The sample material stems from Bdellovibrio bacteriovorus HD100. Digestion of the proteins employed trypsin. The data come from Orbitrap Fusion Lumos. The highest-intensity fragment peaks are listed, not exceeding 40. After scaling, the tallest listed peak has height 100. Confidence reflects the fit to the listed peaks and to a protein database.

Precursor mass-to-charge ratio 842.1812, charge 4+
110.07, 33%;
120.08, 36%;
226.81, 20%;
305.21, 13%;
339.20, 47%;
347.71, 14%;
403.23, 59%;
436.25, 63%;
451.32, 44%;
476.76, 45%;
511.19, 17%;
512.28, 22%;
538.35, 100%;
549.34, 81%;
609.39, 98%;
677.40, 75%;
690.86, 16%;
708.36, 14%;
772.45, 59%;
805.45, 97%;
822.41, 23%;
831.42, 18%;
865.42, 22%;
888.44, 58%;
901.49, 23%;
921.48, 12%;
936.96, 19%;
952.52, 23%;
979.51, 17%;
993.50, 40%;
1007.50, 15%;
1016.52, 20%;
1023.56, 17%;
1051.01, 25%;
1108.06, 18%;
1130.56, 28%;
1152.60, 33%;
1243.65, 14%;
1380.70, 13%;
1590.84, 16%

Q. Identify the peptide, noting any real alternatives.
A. [TMTpro]-MIQQFAELSGDHNPIHLNDEYASK[TMTpro], very high, 99%

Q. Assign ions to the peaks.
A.
m/z 451.32: y1
m/z 538.35: y2
m/z 609.39: y3
m/z 772.45: y4
m/z 901.49: y5
m/z 1016.52: y6
m/z 1130.56: y7
m/z 1243.65: y8
m/z 1380.70: y9
m/z 690.86: y9++
m/z 1590.84: y11
m/z 921.48: y13++
m/z 1007.50: y15++
m/z 1051.01: y16++
m/z 436.25: b1
m/z 549.34: b2
m/z 677.40: b3
m/z 805.45: b4
m/z 952.52: b5
m/z 1023.56: b6
m/z 1152.60: b7
m/z 831.42: b12++
m/z 888.44: b13++
m/z 936.96: b14++
m/z 993.50: b15++
m/z 708.36: b16+++
m/z 822.41: b19+++
m/z 865.42: b20+++
m/z 110.07: immonium H
m/z 120.08: immonium F
m/z 305.21: cleaved tag

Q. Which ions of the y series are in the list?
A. y1, y2, y3, y4, y5, y6, y7, y8, y9, y11, y13, y15 and y16.

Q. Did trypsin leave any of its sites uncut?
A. There are none.

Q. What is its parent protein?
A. MaoC family protein (maoC, Q6MPS9), residues 21 to 44.